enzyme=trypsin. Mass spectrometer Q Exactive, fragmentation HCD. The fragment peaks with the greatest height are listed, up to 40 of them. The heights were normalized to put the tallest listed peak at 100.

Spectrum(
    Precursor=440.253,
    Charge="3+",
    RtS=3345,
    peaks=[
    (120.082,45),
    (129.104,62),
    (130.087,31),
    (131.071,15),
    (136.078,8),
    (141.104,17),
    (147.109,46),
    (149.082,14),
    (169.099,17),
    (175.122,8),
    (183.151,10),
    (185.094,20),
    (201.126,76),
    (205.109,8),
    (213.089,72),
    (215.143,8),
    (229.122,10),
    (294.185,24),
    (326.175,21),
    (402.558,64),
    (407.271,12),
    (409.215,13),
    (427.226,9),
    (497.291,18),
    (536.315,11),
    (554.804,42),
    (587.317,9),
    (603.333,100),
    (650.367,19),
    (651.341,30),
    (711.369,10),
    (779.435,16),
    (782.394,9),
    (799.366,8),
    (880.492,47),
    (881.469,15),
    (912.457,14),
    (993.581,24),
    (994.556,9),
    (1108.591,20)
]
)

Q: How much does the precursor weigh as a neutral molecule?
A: Neutral mass = 3 × (m/z − 1.00728) = 1317.737 Da.

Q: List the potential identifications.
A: LPDITKDELFK - 0.99

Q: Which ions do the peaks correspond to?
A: y(2) +FK (294.185), y(3) +L (407.271), y(4) +E (536.315), y(5) +D (651.341), y(6) +K (779.435), y(7) +T (880.492), y(8) +I (993.581), y(8)++ (497.291), y(9) +D (1108.591), y(9)++ (554.804), y(10)++ +P (603.333), y(10)+++ (402.558), b(3) +LPD (326.175), y(1)-H2O (129.104), y(1)-NH3 (130.087), a(2) (183.151), internal PD-CO (185.094), internal DI-CO (201.126), internal PD (213.089), internal IT (215.143), internal DI (229.122), internal PDIT (427.226), immonium F (120.082)